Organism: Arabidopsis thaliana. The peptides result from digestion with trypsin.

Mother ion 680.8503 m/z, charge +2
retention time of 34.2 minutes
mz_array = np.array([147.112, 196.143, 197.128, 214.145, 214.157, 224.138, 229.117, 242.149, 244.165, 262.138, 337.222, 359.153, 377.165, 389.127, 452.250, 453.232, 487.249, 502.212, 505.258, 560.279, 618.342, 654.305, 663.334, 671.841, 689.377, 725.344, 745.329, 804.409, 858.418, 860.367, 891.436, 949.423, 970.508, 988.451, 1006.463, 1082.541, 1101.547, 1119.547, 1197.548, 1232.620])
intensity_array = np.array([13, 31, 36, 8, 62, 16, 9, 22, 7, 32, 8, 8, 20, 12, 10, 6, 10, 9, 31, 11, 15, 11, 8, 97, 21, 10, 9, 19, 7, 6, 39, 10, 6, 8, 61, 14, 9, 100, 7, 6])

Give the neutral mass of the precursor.
A neutral mass of 1359.686 Da follows from (m/z − 1.00728) × 2.

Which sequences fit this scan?
QILDSDAIKDDK
Match probability: 99%

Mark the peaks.
147.112 y1
214.157 a2
224.138 b2-18
229.117 internal LD
242.149 b2
262.138 y2
337.222 b3-18
359.153 y3-18
377.165 y3
389.127 internal DSDA
452.250 b4-18
453.232 b4-17
487.249 y4-18
505.258 y4
560.279 y10^2
618.342 y5
654.305 b6-18
671.841 precursor-18^2
689.377 y6
725.344 b7-18
804.409 y7
891.436 y8
988.451 y9-18
1006.463 y9
1119.547 y10
1197.548 b11-17
1232.620 y11

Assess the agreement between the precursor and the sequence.
The error is -1.6 ppm relative to the theoretical m/z of 680.8514.